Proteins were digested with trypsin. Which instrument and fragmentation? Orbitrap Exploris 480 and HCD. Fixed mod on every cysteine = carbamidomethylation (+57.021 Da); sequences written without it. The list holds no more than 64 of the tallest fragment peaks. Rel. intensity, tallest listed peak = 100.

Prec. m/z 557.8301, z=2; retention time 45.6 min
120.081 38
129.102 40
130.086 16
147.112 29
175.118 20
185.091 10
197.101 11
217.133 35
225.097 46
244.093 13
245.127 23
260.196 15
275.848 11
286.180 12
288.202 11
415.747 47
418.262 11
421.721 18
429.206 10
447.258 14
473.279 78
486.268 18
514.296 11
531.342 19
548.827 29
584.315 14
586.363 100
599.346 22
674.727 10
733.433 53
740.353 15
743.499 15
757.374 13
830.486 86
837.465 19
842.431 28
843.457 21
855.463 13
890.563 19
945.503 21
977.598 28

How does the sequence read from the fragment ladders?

The precursor sits at m/z 557.8301 with charge 2+, so the neutral mass is 1113.646 Da.

y ladder (C-terminus first), start = water + proton (19.018):
y1 147.112: +128.094 = K
y2 260.196: +113.084 = L/I
y4 418.262: +158.066 = maybe A + S, or G + T; order not shown
y5 531.342: +113.080 = L/I
y7 743.499: +212.157 = maybe L/I + V; order not shown
y8 890.563: +147.064 = F
y9 977.598: +87.035 = S
Last y ion to MH+: 137.05 = H

Start at 1.007 (a proton) and follow the b series from the N-terminus:
b2 225.097: +224.090 = maybe H + S; order not shown
b? 584.315: +359.218 = residues not identified by this step
b? 855.463: +271.148 = maybe D + R; order not shown
From the end of the b ladder to the whole peptide (MH+, less water): 241.18 = maybe K + L/I; order not shown

These steps get as far as HSF[212.157 Da]L[158.066 Da]LK, leaving the gaps open. Leu and Ile weigh the same, so both are written L.

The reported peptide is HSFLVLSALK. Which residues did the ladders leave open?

212.157 = LV (calculated 212.152)
158.066 = SA (calculated 158.069)
The peptide's calculated mass is 1113.655 Da.

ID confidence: highly likely
Ion assignments: 120.08: imm. F, 129.10: y1-18, 130.09: y1-17, 147.11: y1, 197.10: a2, 225.10: b2, 260.20: y2, 418.26: y4, 447.26: internal-SFLV, 531.34: y5, 548.83: prec-18(2+), 584.32: b5, 743.50: y7, 837.47: b8-18, 855.46: b8, 890.56: y8, 977.60: y9